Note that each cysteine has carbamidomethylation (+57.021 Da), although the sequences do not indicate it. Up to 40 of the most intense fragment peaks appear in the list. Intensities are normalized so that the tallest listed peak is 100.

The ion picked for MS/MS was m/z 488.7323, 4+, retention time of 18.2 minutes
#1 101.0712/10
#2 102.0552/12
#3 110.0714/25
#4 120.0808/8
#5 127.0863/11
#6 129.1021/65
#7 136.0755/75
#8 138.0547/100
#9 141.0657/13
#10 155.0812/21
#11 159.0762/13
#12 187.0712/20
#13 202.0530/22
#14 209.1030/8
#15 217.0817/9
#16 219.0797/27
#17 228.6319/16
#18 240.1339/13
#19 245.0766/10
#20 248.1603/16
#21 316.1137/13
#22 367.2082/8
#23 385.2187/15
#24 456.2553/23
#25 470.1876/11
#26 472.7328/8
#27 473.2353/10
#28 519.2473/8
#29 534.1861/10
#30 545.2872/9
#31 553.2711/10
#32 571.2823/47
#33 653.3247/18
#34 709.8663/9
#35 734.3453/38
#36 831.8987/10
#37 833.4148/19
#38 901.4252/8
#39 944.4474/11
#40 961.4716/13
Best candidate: AM(+15.99)ADELSEKQVYDAHTK
Est. probability: 99%
Other contenders: none
Modified residues: oxidation on M2
Elemental formula: C82H130N22O31S
Monoisotopic mass: 1950.8993 Da
Error: +0.4 ppm
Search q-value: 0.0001
Species: Homo sapiens
Annotation:
- 136.08: imm Y
- 129.10: y1-H2O
- 571.28: y5
- 734.35: y6
- 219.08: b2
- 110.07: imm H
- 456.26: y4
- 155.08: b2-CH4SO
- 187.07: internal-AD
- 833.41: y7
- 653.32: y11^2
- 228.63: y4^2
- 248.16: y2
- 385.22: y3
- 316.11: internal-ADE
- 961.47: y8
- 159.08: internal-AD-CO
- 102.06: imm E
- 944.45: y8-NH3
- 470.19: b5-CH4SO
- 473.24: internal-SEKQ
- 553.27: y5-H2O
- 831.90: y14^2
- 245.08: internal-DE
- 534.19: b5
- 101.07: imm Q
- 545.29: y9^2
- 217.08: internal-SE
- 709.87: y12^2
- 367.21: y3-H2O
- 209.10: internal-AH
- 472.73: parent-CH4SO^4

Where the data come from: The sample derives from Homo sapiens. Experimental condition: material: right atrium biopsy; clinical group: mitral valve regurgitation; fraction: 8. The enzyme used for digestion was trypsin. Note that the data were acquired on Q Exactive with HCD fragmentation.